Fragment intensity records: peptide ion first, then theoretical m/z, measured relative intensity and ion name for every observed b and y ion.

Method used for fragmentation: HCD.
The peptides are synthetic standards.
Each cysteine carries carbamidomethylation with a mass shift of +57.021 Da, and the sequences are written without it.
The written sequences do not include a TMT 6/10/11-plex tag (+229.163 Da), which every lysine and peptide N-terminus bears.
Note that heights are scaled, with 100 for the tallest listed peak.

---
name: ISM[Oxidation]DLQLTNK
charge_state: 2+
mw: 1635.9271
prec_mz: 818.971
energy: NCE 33
m_z: [343.254, 376.276, 430.286, 490.319, 591.366, 692.349, 704.450, 805.433, 832.509, 933.491, 945.593, 1060.620]
int: [100, 50, 38, 50, 75, 38, 50, 12, 25, 25, 62, 12]
ion: ["b1", "y1", "b2", "y2", "y3", "b4", "y4", "b5", "y5", "b6", "y6", "y7"]

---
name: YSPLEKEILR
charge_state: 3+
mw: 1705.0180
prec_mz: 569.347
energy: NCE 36
m_z: [175.119, 288.203, 393.234, 401.287, 444.297, 480.266, 508.819, 530.330, 565.361, 588.855, 613.887, 653.376, 657.403, 690.402, 709.918, 766.460, 819.445, 887.588, 1016.630, 1226.767, 1313.799]
int: [92, 7, 26, 25, 27, 33, 4, 4, 1, 26, 36, 100, 41, 12, 53, 48, 11, 3, 3, 4, 3]
ion: ["y1", "y2", "b1", "y3", "y5²⁺", "b2", "y6²⁺", "y4", "y7²⁺", "b6²⁺", "y8²⁺", "b7²⁺", "y9²⁺", "b4", "b8²⁺", "b9²⁺", "b5", "y5", "y6", "y8", "y9"]

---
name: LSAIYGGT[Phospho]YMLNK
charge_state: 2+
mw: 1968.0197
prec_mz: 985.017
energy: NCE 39
m_z: [343.254, 376.276, 430.286, 490.319, 501.323, 603.403, 614.407, 734.443, 777.471, 834.492, 891.514, 897.507]
int: [64, 100, 58, 31, 90, 24, 51, 10, 18, 6, 22, 13]
ion: ["b1", "y1", "b2", "y2", "b3", "y3", "b4", "y4", "b5", "b6", "b7", "y5"]